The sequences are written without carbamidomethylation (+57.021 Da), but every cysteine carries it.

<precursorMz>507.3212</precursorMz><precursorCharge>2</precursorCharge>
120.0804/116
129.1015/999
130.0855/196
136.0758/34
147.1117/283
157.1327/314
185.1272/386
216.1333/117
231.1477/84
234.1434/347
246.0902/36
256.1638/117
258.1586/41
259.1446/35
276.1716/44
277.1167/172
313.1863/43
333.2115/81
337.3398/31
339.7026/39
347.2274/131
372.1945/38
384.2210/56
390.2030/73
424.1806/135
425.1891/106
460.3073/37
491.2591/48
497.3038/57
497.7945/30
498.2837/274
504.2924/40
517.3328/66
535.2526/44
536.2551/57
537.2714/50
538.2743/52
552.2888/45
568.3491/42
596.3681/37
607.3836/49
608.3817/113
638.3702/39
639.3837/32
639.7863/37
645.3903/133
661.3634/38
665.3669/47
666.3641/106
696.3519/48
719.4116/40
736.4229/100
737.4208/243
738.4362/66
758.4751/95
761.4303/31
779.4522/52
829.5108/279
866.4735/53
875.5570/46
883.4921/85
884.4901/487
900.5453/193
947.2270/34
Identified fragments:
m/z 129.1015: y1-18
m/z 130.0855: y1-17
m/z 147.1117: y1
m/z 157.1327: a2
m/z 185.1272: b2
m/z 216.1333: y2-18
m/z 234.1434: y2
m/z 256.1638: b3
m/z 313.1863: int. ALQ
m/z 333.2115: y3
m/z 384.2210: int. AALQ
m/z 497.3038: b5
m/z 517.3328: y5
m/z 568.3491: b6
m/z 645.3903: y6
m/z 758.4751: y7
m/z 829.5108: y8
m/z 900.5453: y9
Call: IAALQAIVSK, probability 99%
Error: -0.2 ppm | Protein match: ANK_REP_REGION domain-containing protein (CELE_T07C4.3, A0A8S4SL88) | Residues: 586-595

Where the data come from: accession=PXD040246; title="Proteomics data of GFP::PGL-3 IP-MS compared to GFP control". The sample under study is from Caenorhabditis elegans. Sample conditions: material: embryos; treatment: heat stress (26 °C); extract: GFP-Trap immunoprecipitation. The proteins had been digested by trypsin. Fragment spectra were generated by HCD and measured on Orbitrap Exploris 480.